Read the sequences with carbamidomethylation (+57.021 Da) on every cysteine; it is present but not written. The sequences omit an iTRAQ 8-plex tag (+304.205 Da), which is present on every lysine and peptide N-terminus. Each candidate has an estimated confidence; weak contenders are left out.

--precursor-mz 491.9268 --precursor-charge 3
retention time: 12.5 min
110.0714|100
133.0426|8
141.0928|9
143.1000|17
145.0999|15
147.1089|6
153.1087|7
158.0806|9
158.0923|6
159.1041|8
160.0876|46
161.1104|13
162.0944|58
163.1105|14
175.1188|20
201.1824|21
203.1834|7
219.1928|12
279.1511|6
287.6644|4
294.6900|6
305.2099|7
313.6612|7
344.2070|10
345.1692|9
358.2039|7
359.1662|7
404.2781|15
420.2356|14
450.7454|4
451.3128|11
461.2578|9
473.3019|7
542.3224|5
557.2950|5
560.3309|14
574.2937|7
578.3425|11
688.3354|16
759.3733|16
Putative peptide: VSSHANAAQER
ID confidence: very strong, 99%
Alternatives: none
Modifications: only the fixed ones | Chemical formula: C53[13C]7H100N21[15N]O21 | Error: -3.6 ppm | Cleavages seen: 6 of 10 | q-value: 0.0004 | Protein match: Caveolae-associated protein 3 (CAVIN3, Q969G5) | Measured neutral mass: 1472.759 Da | Order not shown by the fragments: A7-E10
Fragment matches: H immonium = 110.0714; y1-17 = 158.0923; y1 = 175.1188; tag ion = 305.2099; b4^2 = 358.2039; b1 = 404.2781; b6^2 = 450.7454; b2-18 = 473.3019; b3-18 = 560.3309; y5 = 574.2937; b3 = 578.3425; y6 = 688.3354; y7 = 759.3733

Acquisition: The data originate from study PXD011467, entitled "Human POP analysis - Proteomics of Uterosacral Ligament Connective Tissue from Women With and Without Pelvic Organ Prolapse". The sample is from Homo sapiens. Digested with trypsin. The instrument was Q Exactive.